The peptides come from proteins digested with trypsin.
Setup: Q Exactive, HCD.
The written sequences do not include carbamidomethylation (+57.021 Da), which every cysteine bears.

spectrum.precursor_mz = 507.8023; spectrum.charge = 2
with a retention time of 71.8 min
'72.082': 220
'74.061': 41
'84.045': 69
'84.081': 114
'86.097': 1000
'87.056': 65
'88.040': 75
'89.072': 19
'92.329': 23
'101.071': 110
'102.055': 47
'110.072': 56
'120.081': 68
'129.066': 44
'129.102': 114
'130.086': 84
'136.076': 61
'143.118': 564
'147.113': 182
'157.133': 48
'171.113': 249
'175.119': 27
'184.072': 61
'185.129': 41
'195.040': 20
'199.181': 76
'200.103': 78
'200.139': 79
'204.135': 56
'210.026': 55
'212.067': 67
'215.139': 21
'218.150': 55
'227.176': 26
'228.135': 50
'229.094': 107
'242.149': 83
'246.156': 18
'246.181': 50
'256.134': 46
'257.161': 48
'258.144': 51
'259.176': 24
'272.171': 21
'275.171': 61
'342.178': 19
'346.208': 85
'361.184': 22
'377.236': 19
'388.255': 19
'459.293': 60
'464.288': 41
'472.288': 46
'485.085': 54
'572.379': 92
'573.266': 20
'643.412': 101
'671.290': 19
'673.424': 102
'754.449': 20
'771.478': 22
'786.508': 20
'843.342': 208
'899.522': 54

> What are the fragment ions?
{"imm(L/I)": 86.097, "y_1": 147.113, "y_1-H2O": 129.102, "imm(K-NH3)": 84.081, "imm(Q)": 101.071, "b_2": 229.094, "y_6": 673.424, "y_5": 572.379, "y_1-NH3": 130.086, "imm(Q-NH3)": 84.045, "b_2-NH3": 212.067, "a_1": 87.056, "y_2": 275.171, "y_2-NH3": 258.144, "y_2-H2O": 257.161, "imm(T)": 74.061, "y_7": 786.508, "b_3": 342.178, "y_3": 388.255}

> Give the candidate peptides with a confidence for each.
NNLTALIQK (confidence 99%)
Likely interfering peptide: LGAQALLGAAK, 2+, precursor 506.81. Ions: b_2 171.113, y_2 218.150, b_3 242.149, y_4 346.208, y_5 459.293, y_7 643.412, y_8 771.478